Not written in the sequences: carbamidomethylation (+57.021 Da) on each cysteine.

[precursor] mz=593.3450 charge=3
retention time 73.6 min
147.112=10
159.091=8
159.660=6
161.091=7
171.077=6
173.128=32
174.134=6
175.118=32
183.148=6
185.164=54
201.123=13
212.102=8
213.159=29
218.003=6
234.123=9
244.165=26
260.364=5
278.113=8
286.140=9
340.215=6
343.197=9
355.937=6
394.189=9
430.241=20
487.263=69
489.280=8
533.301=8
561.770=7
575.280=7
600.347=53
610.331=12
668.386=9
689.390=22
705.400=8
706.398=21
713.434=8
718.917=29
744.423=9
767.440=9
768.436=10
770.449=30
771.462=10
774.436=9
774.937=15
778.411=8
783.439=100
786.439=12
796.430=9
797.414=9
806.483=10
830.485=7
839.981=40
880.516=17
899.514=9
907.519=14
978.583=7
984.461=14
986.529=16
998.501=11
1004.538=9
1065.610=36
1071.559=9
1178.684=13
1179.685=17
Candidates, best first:
1) VLETRPALQGLLGPGTR [0.99]
Molecular formula: C78H136N24O23 | Monoisotopic mass: 1777.0210 Da | Intensity explained: 57% | Backbone bonds with an ion: 13 of 16 | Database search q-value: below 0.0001 | Residues whose order the peaks leave open: P6-A7, P14-T16
Explained peaks: y15²⁺ = 783.44 | y5 = 487.26 | a2 = 185.16 | y6 = 600.35 | y16²⁺ = 839.98 | b10 = 1065.61 | y1 = 175.12 | y8 = 770.45 | b2 = 213.16 | y14²⁺ = 718.92 | y4 = 430.24 | y12 = 1179.69 | b8 = 880.52 | y15-NH3²⁺ = 774.94 | b11 = 1178.68 | y15-H2O²⁺ = 774.44 | y13²⁺ = 668.39 | b7 = 767.44 | y7 = 713.43 | internal GPG = 212.10 | b10²⁺ = 533.30

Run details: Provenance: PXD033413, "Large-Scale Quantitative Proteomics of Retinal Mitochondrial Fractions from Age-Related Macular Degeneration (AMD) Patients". Organism: Homo sapiens. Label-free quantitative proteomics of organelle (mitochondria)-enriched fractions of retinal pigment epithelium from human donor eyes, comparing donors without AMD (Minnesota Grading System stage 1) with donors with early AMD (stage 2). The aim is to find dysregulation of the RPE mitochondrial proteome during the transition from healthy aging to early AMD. Sample conditions: material: retinal pigment epithelium, organelle-enriched fraction; clinical group: early AMD (Minnesota Grading System stage 2). The proteins had been digested by trypsin. For these measurements the instrument was Orbitrap Fusion Lumos.